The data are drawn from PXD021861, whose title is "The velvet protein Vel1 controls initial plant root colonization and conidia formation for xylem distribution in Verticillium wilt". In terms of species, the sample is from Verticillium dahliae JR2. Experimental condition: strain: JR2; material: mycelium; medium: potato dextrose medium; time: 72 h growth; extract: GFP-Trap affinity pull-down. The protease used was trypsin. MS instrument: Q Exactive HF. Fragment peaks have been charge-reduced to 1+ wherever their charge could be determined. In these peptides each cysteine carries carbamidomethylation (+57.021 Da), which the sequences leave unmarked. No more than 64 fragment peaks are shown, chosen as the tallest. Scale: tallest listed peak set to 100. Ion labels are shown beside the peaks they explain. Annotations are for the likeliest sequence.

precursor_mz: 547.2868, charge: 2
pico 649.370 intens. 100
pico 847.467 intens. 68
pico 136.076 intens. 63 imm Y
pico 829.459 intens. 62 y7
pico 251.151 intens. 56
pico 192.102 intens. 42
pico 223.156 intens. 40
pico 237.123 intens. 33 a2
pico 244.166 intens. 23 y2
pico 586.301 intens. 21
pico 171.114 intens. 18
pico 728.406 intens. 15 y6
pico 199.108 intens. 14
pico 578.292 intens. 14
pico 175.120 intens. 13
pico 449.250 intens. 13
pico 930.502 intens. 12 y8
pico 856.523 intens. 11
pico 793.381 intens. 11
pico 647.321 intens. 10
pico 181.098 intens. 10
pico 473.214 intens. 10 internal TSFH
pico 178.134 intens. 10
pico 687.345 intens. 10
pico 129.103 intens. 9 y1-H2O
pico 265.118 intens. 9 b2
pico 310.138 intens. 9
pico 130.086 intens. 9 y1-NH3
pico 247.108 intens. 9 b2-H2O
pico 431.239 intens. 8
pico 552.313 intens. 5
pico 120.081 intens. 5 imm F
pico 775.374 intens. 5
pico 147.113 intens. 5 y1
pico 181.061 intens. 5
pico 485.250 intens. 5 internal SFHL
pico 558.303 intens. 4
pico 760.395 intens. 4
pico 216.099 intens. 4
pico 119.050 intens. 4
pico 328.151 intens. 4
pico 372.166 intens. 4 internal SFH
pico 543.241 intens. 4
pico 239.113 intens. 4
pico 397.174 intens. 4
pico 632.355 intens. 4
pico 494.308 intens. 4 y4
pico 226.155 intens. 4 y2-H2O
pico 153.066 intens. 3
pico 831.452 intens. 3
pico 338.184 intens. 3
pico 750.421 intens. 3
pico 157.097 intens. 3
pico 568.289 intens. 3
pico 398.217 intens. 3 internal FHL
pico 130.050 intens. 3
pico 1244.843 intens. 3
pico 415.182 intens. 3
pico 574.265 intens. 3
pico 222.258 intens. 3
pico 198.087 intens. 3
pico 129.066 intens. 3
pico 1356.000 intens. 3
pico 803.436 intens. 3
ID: YTTSFHLPK, 0.99
Modified residues: none
Intensity explained: 33%
Backbone bonds with an ion: 6 of 8
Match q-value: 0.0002
Order not fixed by the main ion series: S4-F5, H6-L7